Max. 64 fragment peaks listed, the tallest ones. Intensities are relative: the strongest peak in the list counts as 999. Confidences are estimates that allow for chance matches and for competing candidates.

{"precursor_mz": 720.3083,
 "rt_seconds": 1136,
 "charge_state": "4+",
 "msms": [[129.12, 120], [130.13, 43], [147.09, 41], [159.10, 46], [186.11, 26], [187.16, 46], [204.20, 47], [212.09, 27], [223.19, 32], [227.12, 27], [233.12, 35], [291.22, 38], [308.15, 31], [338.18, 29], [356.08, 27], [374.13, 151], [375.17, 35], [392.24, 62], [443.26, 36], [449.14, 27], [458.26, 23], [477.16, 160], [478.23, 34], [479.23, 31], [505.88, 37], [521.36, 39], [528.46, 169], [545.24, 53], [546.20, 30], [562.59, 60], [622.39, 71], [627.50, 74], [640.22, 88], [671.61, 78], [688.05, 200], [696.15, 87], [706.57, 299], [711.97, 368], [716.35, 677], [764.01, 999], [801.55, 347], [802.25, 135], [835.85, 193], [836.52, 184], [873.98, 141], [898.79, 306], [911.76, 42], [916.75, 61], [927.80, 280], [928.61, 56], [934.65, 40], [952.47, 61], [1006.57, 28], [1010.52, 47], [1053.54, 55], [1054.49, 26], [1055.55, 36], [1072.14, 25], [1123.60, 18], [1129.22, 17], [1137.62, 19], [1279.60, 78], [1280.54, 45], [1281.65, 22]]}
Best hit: M(ox)EN(-nh3)CLGDSRHEAEKPETSENTETSGK
Chance of being right: 70%
Annotation: 129.12 = y1-H2O; 147.09 = y1; 186.11 = y2-H2O; 187.16 = y2-NH3; 204.20 = y2; 291.22 = y3; 356.08 = b3-H2O; 374.13 = b3; 375.17 = b3 isotope; 392.24 = y4; 449.14 = a4; 477.16 = b4; 478.23 = b4 isotope; 521.36 = y5; 622.39 = y6; 640.22 = y12++; 696.15 = y13-NH3++; 706.57 = y19+++; 764.01 = y21+++; 801.55 = y22+++; 835.85 = y23+++; 952.47 = y9; 1053.54 = y10; 1054.49 = y10 isotope; 1072.14 = b19++; 1279.60 = y12; 1280.54 = y12 isotope

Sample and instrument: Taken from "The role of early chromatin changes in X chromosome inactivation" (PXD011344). Derived from Mus musculus. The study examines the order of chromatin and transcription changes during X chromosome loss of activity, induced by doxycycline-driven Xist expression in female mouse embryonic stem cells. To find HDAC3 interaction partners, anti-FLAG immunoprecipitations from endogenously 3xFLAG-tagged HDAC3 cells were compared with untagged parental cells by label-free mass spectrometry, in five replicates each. The sample: strain: TX1072 female embryonic stem cell line or derived clone; material: embryonic stem cell nuclear extract; extract: anti-FLAG immunoprecipitation, on-bead digest. Digestion protease: trypsin. Data were collected with HCD fragmentation on Orbitrap Fusion. Low-resolution MS/MS; allow 0.5 m/z on fragment masses.